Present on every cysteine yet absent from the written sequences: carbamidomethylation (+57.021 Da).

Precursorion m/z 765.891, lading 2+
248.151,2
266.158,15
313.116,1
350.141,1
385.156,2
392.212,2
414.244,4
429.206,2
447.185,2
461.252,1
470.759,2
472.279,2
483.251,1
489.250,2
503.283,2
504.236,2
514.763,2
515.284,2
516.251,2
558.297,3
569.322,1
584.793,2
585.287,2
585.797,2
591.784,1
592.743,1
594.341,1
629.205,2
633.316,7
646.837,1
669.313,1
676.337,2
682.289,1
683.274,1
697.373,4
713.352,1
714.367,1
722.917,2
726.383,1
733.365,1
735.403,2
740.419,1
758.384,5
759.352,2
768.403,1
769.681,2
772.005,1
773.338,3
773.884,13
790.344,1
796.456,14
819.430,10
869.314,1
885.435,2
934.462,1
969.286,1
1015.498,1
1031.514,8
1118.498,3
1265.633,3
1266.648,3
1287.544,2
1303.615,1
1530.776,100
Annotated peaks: 248.151 [b2-18] | 266.158 [b2] | 429.206 [y4-17] | 483.251 [b4-17] | 584.793 [y10^2] | 633.316 [y11^2] | 697.373 [y12^2] | 819.430 [y7] | 934.462 [y8] | 1031.514 [y9] | 1265.633 [y11] | 1266.648 [y11 iso1] | 1530.776 [parent]
Putative peptide: HKPHPDPYLEAAR
Chance of being right: 0.99
Modifications: none | Molecular formula: C69H103N21O19 | Monoisotopic mass: 1529.7739 Da | Share of listed intensity explained: 58% | Backbone bonds with an ion: 6 of 12 | Protein match: Phosphatase/phosphohexomutase family protein (CCNA_02181, A0A0H3C8E9) | Position in protein: 145-157 | Species: Caulobacter vibrioides | Neutral mass: 1529.767 Da

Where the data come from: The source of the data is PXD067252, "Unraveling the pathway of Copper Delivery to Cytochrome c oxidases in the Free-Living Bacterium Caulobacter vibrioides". The biological material was derived from Caulobacter vibrioides NA1000. Experimental condition: strain: NA1000; material: whole cells. The protease here was trypsin. The data come from timsTOF Pro.